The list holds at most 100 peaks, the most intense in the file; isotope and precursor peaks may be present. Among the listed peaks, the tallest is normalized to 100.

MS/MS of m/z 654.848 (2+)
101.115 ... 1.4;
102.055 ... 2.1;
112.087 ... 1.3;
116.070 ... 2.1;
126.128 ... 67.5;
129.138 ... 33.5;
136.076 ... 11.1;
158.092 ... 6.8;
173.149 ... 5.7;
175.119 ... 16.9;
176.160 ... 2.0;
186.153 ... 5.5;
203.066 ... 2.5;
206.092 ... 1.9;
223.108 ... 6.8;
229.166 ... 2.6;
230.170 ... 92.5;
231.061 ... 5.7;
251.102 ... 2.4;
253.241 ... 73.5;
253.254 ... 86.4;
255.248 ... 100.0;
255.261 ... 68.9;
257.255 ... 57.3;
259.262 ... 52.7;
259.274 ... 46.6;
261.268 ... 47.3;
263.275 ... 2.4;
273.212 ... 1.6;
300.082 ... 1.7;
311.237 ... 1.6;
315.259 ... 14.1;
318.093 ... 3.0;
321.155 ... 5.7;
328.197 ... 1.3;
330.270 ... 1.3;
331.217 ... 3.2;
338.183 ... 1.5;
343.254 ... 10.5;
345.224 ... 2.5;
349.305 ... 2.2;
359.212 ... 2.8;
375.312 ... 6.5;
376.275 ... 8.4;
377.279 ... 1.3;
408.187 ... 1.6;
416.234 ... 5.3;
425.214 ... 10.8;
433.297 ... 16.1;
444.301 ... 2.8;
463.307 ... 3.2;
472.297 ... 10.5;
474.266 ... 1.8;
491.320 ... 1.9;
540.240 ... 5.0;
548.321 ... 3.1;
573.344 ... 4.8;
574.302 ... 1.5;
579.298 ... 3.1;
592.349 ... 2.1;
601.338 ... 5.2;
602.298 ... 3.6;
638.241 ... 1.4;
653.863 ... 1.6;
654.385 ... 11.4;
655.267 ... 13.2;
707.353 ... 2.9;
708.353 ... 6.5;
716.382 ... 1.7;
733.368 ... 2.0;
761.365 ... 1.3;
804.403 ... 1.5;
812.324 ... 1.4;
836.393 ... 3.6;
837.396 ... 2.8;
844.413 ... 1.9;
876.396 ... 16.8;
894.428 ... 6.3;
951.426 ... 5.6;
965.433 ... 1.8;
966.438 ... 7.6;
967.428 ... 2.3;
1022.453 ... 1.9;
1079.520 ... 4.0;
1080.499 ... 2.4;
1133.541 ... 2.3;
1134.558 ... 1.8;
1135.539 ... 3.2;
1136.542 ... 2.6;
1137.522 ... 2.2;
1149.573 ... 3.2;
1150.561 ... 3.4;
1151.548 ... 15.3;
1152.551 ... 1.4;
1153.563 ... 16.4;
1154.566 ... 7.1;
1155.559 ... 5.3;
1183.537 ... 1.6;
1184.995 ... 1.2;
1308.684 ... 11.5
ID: (+229.16)-IEEC(+57.02)DGK(+229.16) (prob. 90%)
Calculated monoisotopic mass: 1307.6797 Da
Cleavages seen: 6 of 6
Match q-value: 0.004
Observed mass: 1307.681 Da
Fragment ions: 376.275 is y(1), 433.297 is y(2), 548.321 is y(3), 708.353 is y(4), 966.438 is y(6), 343.254 is b(1), 472.297 is b(2), 601.338 is b(3), 761.365 is b(4), 876.396 is b(5), 315.259 is a(1), 444.301 is a(2), 573.344 is a(3), 1308.684 is precursor, 102.055 is immonium E, 230.170 is whole tag, 126.128 is reporter ion, 129.138 is reporter ion, 377.279 is y(1) isotope
Looks chimeric with: (+229.16)-ADYQEEGLR [z=2] - 175.119 is y(1), 345.224 is y(3), 416.234 is b(2), 474.266 is y(4), 579.298 is b(3), 707.353 is b(4), 836.393 is b(5), 894.428 is y(7), 965.433 is b(6), 1135.539 is b(8)

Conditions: In terms of species, the sample is from Mytilus galloprovincialis. Conditions of this sample: material: oocytes; multiplexed conditions: seawater control, DMSO 1.5 M, ethylene glycol 1.5 M, each cryoprotectant with flash freezing or monitored slow freezing; fraction: 1. The peptides come from proteins digested with trypsin. Instrument for these spectra: LTQ Orbitrap Elite.